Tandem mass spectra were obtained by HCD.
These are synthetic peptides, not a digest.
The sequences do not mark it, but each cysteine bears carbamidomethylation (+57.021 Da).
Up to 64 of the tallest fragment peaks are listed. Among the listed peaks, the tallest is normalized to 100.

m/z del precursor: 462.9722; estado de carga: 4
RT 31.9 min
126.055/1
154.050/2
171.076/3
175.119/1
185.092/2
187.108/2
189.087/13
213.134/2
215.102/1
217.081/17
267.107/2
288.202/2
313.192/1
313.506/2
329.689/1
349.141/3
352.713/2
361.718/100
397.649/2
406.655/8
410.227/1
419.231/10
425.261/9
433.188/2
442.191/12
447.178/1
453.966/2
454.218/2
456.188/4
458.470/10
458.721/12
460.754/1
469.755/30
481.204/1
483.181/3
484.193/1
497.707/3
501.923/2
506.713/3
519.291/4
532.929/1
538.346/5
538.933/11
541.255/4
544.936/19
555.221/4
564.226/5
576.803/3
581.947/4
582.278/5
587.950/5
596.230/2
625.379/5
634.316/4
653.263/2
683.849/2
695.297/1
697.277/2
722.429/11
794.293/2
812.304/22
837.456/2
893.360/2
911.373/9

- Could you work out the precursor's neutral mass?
  It comes to 1847.860 Da, via (m/z − 1.00728) × 4.

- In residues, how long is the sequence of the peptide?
  Residue count: 16.

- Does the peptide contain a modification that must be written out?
  No modification to report.

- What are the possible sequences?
  1) SEEHVDDVTDPSIHLR 0.99

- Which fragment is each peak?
  175.12 y1 | 288.20 y2 | 425.26 y3 | 213.13 y3^2 | 538.35 y4 | 625.38 y5 | 313.19 y5^2 | 722.43 y6 | 361.72 y6^2 | 837.46 y7 | 419.23 y7^2 | 469.76 y8^2 | 313.51 y8^3 | 519.29 y9^2 | 576.80 y10^2 | 634.32 y11^2 | 683.85 y12^2 | 501.92 y13^3 | 544.94 y14^3 | 587.95 y15^3 | 217.08 b2 | 483.18 b4 | 697.28 b6 | 349.14 b6^2 | 812.30 b7 | 406.66 b7^2 | 911.37 b8 | 456.19 b8^2 | 506.71 b9^2 | 564.23 b10^2 | 352.71 y6-H2O^2 | 410.23 y7-H2O^2 | 460.75 y8-H2O^2 | 794.29 b7-H2O | 397.65 b7-H2O^2 | 893.36 b8-H2O | 497.71 b9-H2O^2 | 555.22 b10-H2O^2 | 189.09 a2 | 458.47 precursor-H2O^4 | 185.09 PS internal | 187.11 VD-CO internal | 215.10 VD internal | 267.11 EH internal | 481.20 EHVD internal | 458.72 precursor-H2O^4 13C

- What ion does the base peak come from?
  m/z 361.718 = y6^2; the last 6 residues (PSIHLR), charge 2+.

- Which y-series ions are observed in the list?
  y1, y2, y3, y4, y5, y6, y7, y8, y9, y10, y11, y12, y13, y14 and y15.

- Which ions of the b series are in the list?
  b2, b4, b6, b7, b8, b9 and b10.